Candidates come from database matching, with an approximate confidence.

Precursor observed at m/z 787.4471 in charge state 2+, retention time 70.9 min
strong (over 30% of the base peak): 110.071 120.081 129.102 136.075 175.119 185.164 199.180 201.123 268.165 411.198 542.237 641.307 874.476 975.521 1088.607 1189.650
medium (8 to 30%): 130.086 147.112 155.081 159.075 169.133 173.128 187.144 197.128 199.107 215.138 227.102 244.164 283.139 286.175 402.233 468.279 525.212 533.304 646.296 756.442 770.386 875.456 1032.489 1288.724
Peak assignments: 155.08 -> b(2)-18, 175.12 -> y(1), 268.17 -> b(3)-18, 286.18 -> b(3), 468.28 -> b(5)-18, 533.30 -> y(5), 874.48 -> y(8), 975.52 -> y(9), 1088.61 -> y(10), 1189.65 -> y(11), 1288.72 -> y(12)
Assignment: ATLVTITNNIGSITR
Match confidence: 0.99
Formula: C67H120N20O23
Calculated monoisotopic mass: 1572.8835 Da
Cleavages seen: 7 of 14
Observed mass: 1572.880 Da
Stretches of unproven order: A1-L3, N8-I10, G11-T14

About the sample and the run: In terms of species, the sample is from Nasonia vitripennis. enzyme=trypsin. Recorded on Q Exactive HF.